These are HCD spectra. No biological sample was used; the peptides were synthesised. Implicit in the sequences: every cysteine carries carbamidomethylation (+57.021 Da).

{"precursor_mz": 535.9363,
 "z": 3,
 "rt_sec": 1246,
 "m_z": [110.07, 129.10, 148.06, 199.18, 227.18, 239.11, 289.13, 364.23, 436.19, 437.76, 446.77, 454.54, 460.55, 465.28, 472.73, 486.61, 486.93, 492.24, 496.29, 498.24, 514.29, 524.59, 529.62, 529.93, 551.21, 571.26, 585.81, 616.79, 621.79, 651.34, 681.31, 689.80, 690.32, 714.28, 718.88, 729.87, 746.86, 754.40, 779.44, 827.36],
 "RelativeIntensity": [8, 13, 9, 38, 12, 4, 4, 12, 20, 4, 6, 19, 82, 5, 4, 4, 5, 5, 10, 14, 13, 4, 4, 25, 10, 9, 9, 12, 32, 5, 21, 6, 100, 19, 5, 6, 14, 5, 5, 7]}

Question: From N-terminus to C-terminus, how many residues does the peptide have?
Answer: 13 amino acid residues.

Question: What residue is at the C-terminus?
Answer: Glutamate (E).

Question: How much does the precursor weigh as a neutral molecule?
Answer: It is 1604.787 Da, since (m/z − 1.00728) × 3 gives that value.

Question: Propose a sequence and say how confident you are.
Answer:
- IIHTGEKLYDCKE, firm, 99%

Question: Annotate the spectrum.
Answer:
148.06,y1
436.19,y3
551.21,y4
714.28,y5
827.36,y6
571.26,y9(2+)
621.79,y10(2+)
690.32,y11(2+)
460.55,y11(3+)
746.86,y12(2+)
498.24,y12(3+)
227.18,b2
364.23,b3
465.28,b4
651.34,b6
779.44,b7
446.77,b8(2+)
585.81,b10(2+)
729.87,b12(2+)
681.31,y11-H2O(2+)
437.76,b8-H2O(2+)
199.18,a2
529.93,precursor-H2O(3+)
239.11,internal HT
289.13,internal CK
110.07,immonium H